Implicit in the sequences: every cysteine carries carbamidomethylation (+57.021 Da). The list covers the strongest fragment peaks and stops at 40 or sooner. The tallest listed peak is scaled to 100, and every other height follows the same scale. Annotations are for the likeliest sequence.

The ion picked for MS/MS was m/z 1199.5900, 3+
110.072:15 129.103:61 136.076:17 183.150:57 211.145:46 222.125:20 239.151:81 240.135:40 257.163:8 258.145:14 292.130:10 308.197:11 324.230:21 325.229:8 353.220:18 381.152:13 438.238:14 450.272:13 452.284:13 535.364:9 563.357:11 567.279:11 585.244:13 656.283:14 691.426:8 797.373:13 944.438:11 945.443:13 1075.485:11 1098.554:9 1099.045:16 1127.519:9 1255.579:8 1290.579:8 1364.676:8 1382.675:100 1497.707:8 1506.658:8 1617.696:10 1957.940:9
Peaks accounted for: y3 +YQK at 438.24 | y4 +E at 567.28 | y6 +TE at 797.37 | y7 +F at 944.44 | y8 +M at 1075.49 | y11 +PPL at 1382.68 | y12 +D at 1497.71 | b2 +QK at 257.16 | y1-H2O at 129.10 | y2-NH3 at 258.15 | y11-H2O at 1364.68 | b2-H2O at 239.15 | b2-NH3 at 240.14 | b4-NH3 at 450.27 | b5-NH3 at 563.36 | b6-NH3 at 691.43 | b20-H2O++ at 1098.55 | b20-NH3++ at 1099.05 | internal-PI-CO at 183.15 | internal-PI at 211.15 | internal-YQ at 292.13 | internal-PPL at 308.20 | internal-PII at 324.23 | internal-HQD at 381.15 | imm(H) at 110.07 | imm(Y) at 136.08 | y7 isotope at 945.44
Matches:
1) QKPIIQSEYGAETIAGFHQDPPLMFTEEYQK isolated at M+1 (confidence 90%)
Modifications: none; Formula: C163H243N39O51S; Theoretical neutral mass: 3594.7341 Da; Matched intensity: 81%; Neutral mass: 3595.748 Da (M+1 peak)

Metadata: Organism of origin: Homo sapiens. The peptide ions were fragmented by HCD.